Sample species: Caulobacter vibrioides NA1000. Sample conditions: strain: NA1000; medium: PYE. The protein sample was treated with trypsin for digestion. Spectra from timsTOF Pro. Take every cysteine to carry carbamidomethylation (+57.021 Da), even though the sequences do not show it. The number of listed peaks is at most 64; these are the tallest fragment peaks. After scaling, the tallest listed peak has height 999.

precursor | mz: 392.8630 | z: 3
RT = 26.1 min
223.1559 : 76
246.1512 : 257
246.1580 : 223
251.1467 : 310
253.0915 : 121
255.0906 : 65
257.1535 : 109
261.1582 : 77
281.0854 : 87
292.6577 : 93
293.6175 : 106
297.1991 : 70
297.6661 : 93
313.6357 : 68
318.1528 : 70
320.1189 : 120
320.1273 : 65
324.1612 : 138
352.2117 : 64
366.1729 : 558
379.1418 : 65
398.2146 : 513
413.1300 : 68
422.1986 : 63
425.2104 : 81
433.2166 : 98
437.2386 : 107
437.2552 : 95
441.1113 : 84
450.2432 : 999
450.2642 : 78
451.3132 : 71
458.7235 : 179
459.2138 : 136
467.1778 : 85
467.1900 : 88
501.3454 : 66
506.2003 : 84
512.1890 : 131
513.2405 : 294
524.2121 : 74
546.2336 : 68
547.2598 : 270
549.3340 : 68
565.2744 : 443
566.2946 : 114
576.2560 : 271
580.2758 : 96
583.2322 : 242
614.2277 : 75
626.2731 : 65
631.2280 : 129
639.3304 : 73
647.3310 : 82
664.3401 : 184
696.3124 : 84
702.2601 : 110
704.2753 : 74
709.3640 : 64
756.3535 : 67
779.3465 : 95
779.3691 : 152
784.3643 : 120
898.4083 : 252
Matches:
  FIHDVDGFAR, very high
Molecular formula: C54H77N15O15
Matched intensity: 44%
Cleavages seen: 7 of 9
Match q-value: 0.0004
Protein: N-formimino-L-glutamate deiminase (CCNA_01012, A0A0H3C6Y1)
Protein positions: 184-193
Observed mass: 1175.567 Da
Annotated peaks: 246.16 y2 | 450.24 y4 | 565.27 y5 | 664.34 y6 | 779.37 y7 | 458.72 y8++ | 261.16 b2 | 398.21 b3 | 513.24 b4 | 784.36 b7 | 433.22 y4-NH3 | 547.26 y5-H2O | 324.16 y6-NH3++ | 898.41 y8-H2O | 253.09 internal HD | 467.19 internal HDVD